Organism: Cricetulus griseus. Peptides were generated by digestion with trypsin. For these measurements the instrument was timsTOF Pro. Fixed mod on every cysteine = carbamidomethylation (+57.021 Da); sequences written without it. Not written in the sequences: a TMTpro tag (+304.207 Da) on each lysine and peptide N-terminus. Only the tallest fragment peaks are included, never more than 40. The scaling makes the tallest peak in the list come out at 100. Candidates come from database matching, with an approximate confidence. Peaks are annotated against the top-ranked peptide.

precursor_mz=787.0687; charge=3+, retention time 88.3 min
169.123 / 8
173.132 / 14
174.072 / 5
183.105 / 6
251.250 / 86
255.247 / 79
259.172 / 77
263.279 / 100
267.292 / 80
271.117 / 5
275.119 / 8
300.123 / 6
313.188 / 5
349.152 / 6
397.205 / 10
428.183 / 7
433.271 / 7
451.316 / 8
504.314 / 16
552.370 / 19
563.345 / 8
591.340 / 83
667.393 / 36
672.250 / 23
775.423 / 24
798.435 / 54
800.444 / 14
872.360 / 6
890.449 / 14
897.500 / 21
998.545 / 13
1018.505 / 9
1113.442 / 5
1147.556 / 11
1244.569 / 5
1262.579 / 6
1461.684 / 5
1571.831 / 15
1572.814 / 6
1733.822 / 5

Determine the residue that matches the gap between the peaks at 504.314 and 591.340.
The gap equals 87.026 and corresponds to serine (S), which has a residue mass of 87.032.

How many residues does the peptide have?
16 residues long.

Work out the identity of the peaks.
433.271 b1, 451.316 y1, 504.314 b2, 552.370 y2, 563.345 a3, 591.340 b3, 667.393 y3, 775.423 b5, 798.435 y4, 890.449 b6, 897.500 y5, 998.545 y6, 1018.505 b7, 1147.556 b8, 1244.569 b9-H2O, 1262.579 b9

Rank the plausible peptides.
QASPSDQEDVTVMDTK
Confidence in the match: 0.99

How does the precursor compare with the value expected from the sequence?
Theory gives m/z 787.0696; the error is then -1.2 ppm.